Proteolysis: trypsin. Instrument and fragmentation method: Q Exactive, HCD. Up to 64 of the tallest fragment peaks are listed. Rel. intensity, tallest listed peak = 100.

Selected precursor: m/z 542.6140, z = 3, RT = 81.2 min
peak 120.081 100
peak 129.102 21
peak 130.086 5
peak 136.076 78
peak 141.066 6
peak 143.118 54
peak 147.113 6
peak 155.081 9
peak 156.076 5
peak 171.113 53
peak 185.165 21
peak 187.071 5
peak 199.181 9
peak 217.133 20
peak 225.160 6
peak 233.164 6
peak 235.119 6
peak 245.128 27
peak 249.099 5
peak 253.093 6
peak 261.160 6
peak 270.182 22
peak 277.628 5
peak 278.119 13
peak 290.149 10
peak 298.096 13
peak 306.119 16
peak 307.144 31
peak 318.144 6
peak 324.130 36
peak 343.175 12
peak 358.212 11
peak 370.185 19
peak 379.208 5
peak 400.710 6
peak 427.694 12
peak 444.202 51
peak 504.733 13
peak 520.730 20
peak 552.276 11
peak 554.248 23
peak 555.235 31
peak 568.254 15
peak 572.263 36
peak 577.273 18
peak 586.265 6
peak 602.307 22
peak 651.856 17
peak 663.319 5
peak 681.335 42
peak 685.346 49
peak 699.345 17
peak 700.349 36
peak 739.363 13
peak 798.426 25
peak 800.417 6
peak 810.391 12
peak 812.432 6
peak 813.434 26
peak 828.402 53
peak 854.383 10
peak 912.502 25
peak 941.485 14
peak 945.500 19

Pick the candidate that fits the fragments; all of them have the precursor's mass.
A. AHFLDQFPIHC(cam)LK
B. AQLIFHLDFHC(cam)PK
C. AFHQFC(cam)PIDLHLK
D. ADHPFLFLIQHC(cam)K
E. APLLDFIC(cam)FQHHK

D fits best. Per candidate, the matched b and y ions number 1 for A, 1 for B, 1 for C, 15 for D and 1 for E.

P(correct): 99%
Annotated peaks:
imm. F	120.081
y1-H2O	129.102
y1-NH3	130.086
y1	147.113
b2	187.071
int. PF-CO	217.133
int. FL-CO	233.164
int. HP	235.119
int. PF	245.128
int. DH	253.093
int. FL	261.160
y4-NH3++	278.119
int. HC(cam)	298.096
b3-H2O	306.119
y2	307.144
b3	324.130
y5++	343.175
int. PFL	358.212
int. IQH	379.208
y3	444.202
y4-H2O	554.248
y4-NH3	555.235
b5	568.254
y4	572.263
y10++	651.856
b6-H2O	663.319
b6	681.335
y5	685.346
y6	798.426
b7-H2O	810.391
b7	828.402
b8	941.485
y7	945.500